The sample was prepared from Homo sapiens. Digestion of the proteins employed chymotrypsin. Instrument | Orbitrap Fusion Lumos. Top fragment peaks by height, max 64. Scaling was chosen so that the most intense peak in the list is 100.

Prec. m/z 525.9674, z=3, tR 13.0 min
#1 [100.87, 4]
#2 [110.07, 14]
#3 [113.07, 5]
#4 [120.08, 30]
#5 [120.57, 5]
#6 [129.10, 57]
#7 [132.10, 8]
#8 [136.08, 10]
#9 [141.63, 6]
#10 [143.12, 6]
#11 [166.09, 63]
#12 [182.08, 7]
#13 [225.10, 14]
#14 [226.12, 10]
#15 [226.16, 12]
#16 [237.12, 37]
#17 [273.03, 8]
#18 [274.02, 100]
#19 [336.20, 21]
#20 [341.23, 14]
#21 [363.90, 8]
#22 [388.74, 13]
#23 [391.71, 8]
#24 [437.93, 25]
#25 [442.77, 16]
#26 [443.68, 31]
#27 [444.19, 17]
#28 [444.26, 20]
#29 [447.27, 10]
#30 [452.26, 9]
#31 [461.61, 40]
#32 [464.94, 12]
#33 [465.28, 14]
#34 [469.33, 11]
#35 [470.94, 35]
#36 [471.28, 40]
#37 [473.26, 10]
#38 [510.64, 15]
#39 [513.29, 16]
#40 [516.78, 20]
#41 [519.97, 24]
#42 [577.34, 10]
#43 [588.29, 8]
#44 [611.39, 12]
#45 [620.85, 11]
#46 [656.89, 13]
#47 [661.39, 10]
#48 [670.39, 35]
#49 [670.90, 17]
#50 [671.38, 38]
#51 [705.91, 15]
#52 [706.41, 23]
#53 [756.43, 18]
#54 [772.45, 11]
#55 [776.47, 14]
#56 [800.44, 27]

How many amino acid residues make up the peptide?
14 residues in total.

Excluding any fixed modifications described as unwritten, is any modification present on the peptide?
No, nothing to report.

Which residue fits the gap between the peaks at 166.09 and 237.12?
The gap equals 71.03 and corresponds to alanine (A), which has a residue mass of 71.04.

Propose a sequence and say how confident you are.
RLAKSDEPKKSVAF
Posterior probability: 99%

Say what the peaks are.
* 166.09 = y1
* 237.12 = y2
* 336.20 = y3
* 776.47 = y7
* 388.74 = y7(2+)
* 341.23 = b3
* 469.33 = b4
* 671.38 = b6
* 800.44 = b7
* 513.29 = b9(2+)
* 577.34 = b10(2+)
* 620.85 = b11(2+)
* 670.39 = b12(2+)
* 705.91 = b13(2+)
* 444.26 = y8-H2O(2+)
* 226.16 = b4-H2O(2+)
* 391.71 = b7-H2O(2+)
* 661.39 = b12-H2O(2+)
* 519.97 = p-H2O(3+)
* 611.39 = PKKSVA internal
* 120.08 = Imm-F
* 706.41 = b13(2+) M+1

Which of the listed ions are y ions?
y1, y2, y3 and y7.

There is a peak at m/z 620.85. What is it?
m/z 620.85: b11(2+), the first 11 residues (RLAKSDEPKKS), charge 2+.

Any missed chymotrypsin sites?
1 missed, following L2.

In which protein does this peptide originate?
Histone H1.0 (H1-0, P07305), residues 94 to 107.